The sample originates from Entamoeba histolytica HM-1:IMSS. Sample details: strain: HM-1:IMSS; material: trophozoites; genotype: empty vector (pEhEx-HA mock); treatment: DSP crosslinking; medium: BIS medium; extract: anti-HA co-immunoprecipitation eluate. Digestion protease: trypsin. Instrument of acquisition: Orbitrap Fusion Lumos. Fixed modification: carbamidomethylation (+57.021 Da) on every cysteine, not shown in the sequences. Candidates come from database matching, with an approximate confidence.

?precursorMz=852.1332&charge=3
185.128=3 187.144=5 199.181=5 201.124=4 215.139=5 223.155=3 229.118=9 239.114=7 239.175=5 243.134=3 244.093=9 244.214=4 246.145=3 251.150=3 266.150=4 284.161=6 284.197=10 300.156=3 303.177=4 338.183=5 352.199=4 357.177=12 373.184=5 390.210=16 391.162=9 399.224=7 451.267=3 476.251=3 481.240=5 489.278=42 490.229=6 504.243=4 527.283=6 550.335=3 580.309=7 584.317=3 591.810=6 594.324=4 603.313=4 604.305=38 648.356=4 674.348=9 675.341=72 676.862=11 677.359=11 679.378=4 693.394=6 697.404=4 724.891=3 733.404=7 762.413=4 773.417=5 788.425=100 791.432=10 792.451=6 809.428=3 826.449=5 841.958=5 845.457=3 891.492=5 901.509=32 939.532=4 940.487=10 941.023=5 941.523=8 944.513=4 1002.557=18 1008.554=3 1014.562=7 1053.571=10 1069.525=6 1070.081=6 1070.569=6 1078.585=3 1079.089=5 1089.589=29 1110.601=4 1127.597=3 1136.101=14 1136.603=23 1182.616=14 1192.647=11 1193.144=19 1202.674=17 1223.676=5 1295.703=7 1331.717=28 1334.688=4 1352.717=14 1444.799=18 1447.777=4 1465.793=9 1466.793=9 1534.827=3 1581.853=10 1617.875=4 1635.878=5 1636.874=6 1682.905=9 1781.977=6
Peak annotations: int(IA) 185.13, int(TI-28) 187.14, int(VT) 201.12, int(TI) 215.14, int(HI-28) 223.16, int(LD) 229.12, int(TH) 239.11, int(IE) 243.13, int(DQ) 244.09, int(HI) 251.15, b3 284.20, int(IAD) 300.16, y2 303.18, int(VTH) 338.18, int(THI) 352.20, int(LDQ) 357.18, y3-17 373.18, y3 390.21, int(DQF) 391.16, b4 399.22, int(VTHI) 451.27, int(THIE) 481.24, y4 489.28, int(DQFV) 490.23, int(LDQF) 504.24, b5 527.28, y5 604.31, b6 674.35, y6 675.34, b12^2 676.86, b12^2 13C 677.36, b13-17^2 724.89, b13^2 733.40, b7 773.42, y7 788.43, y14^2 791.43, y15^2 841.96, y16^2 891.49, y8 901.51, y17^2 941.02, y17^2 13C 941.52, y9 1002.56, y18^2 1014.56, y19-17^2 1070.08, y19^2 1078.59, y19^2 13C 1079.09, y10 1089.59, b10 1110.60, y20-17^2 1127.60, y20^2 1136.10, y20^2 13C 1136.60, y21^2 1192.65, y21^2 13C 1193.14, y11 1202.67, b11 1223.68, y12 1331.72, b12 1352.72, y13 1444.80, b13 1465.79, b13 13C 1466.79, b14-18 1534.83, y14 1581.85, b15-18 1635.88, b15-18 13C 1636.87, y15 1682.91, y16 1781.98
Suggested sequence: AVLDQFVVTHIELSTIIADVSQR
Certainty: 0.99
Could also be: none
Theoretical neutral mass: 2553.3803 Da
Error: -1.0 ppm
Backbone bonds with an ion: 20 of 22
Taxon: Entamoeba histolytica
Residues the ladder does not order: A1-V2, Q22-R23